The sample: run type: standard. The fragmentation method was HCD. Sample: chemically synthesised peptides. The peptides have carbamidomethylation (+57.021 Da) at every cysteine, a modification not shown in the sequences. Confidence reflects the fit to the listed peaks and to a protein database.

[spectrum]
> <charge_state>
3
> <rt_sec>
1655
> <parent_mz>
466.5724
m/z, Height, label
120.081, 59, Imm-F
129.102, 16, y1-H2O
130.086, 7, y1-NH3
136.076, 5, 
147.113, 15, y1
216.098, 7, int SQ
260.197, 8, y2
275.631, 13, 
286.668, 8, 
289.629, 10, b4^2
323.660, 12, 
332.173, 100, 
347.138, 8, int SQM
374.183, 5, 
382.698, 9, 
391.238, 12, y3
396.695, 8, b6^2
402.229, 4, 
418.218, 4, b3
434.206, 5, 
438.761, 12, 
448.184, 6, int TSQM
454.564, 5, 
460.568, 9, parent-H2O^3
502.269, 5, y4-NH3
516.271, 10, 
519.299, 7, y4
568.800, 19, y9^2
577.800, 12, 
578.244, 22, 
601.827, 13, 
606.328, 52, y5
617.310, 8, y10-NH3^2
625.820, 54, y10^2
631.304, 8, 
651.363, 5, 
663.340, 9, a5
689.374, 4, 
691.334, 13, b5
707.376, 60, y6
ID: FNRCITSQMIK (99%)
Molecular formula: C59H100N18O17S2 | Calculated monoisotopic mass: 1396.6955 Da | Mass error: -0.1 ppm